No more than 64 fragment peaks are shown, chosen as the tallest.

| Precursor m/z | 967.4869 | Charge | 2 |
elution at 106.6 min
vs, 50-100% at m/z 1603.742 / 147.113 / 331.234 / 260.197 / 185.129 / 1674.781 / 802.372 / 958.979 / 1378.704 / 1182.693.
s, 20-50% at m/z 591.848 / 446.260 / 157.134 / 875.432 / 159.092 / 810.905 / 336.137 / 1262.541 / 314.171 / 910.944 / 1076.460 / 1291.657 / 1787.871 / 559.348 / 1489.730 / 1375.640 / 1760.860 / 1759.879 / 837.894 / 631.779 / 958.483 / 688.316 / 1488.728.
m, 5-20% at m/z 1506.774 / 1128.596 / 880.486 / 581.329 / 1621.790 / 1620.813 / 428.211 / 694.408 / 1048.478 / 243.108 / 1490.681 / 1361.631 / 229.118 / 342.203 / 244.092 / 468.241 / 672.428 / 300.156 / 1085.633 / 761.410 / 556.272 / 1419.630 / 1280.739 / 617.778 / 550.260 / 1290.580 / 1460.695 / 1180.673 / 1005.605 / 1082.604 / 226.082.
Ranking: unidentified
Observed mass: 1932.959 Da

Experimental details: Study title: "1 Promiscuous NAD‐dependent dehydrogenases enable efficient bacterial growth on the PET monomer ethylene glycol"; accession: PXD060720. Sampled organism(s): Paracoccus denitrificans SD1. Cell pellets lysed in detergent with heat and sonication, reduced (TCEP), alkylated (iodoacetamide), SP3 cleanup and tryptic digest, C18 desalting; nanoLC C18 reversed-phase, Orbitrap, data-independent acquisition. Enzyme: trypsin. Fragmentation by HCD; spectra measured on Orbitrap Exploris 480.